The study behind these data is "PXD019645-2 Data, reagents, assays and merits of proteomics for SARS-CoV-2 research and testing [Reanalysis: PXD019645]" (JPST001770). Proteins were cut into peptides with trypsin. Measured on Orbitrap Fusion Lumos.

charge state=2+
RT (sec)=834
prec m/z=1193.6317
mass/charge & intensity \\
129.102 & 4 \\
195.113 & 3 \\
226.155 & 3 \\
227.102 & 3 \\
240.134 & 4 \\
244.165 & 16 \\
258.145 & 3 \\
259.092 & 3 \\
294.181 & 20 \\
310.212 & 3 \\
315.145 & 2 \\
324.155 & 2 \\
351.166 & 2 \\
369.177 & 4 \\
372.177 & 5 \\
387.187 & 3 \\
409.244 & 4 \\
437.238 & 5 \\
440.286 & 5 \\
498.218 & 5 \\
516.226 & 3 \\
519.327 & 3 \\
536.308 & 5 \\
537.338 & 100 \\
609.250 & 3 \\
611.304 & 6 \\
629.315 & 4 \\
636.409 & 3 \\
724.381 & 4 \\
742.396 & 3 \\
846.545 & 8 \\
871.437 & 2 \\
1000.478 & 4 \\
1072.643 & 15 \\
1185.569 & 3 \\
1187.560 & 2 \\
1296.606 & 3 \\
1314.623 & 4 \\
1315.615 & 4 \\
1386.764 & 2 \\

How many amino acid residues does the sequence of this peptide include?
It has 20 residues.

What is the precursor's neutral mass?
2385.249 Da, obtained as 2 × (m/z − 1.00728).

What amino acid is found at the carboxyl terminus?
Lysine (K)

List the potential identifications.
EKEELIEEWQPEPLVPPVPK
Probability correct: 0.99

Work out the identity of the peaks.
y2 at 244.165 | y4 at 440.286 | y5 at 537.338 | y6 at 636.409 | y8 at 846.545 | y10 at 1072.643 | y12 at 1386.764 | b2 at 258.145 | b3 at 387.187 | b4 at 516.226 | b5 at 629.315 | b6 at 742.396 | b7 at 871.437 | b8 at 1000.478 | b10 at 1314.623 | y1-H2O at 129.102 | y2-H2O at 226.155 | b2-H2O at 240.134 | b3-H2O at 369.177 | b4-H2O at 498.218 | b5-H2O at 611.304 | b6-H2O at 724.381 | b10-H2O at 1296.606 | internal-PP at 195.113 | internal-PE at 227.102 | internal-EE at 259.092 | internal-VPP at 294.181 | internal-PLV at 310.212 | internal-WQ at 315.145 | internal-PEP at 324.155 | internal-EEL at 372.177 | internal-PEPL at 437.238 | internal-PEPLV at 536.308

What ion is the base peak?
You are looking at y5 at m/z 537.338, which corresponds to the last 5 residues (PPVPK), charge 1+.